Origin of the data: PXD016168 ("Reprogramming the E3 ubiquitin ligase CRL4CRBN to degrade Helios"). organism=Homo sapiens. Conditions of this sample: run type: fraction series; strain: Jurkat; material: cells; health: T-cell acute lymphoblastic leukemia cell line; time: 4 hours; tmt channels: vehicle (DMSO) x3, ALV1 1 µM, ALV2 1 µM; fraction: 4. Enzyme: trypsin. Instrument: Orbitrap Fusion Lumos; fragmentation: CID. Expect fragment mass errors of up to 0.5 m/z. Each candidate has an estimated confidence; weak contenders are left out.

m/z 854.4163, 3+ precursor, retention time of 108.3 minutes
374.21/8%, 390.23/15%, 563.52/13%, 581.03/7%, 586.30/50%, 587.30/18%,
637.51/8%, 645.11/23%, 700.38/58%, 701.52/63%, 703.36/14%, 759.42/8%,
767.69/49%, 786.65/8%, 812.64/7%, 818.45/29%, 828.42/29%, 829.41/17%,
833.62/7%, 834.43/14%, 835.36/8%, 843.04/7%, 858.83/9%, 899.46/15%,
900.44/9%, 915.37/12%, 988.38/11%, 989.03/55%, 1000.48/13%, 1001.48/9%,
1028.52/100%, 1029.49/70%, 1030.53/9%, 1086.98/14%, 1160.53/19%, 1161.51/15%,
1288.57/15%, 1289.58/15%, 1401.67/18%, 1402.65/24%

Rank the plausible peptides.
(+229.16)-TPC(+57.02)DPDLPYIC(+57.02)TAQNPVSQR - near certain, 99%

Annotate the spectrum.
390.23 y3
586.30 y5
700.38 y6
828.42 y7
899.46 y8
1000.48 y9
1160.53 y10
581.03 y10^2
637.51 y11^2
767.69 y13^2
703.36 b4
915.37 b6
1028.52 b7
1288.57 b9
1401.67 b10
701.52 b10^2
988.38 b15^2
1086.98 b17^2
587.30 y5+i
829.41 y7+i
900.44 y8+i
1001.48 y9+i
1029.49 b7+i
1161.51 y10+i
1289.58 b9+i

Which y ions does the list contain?
y3, y5, y6, y7, y8, y9, y10, y11 and y13.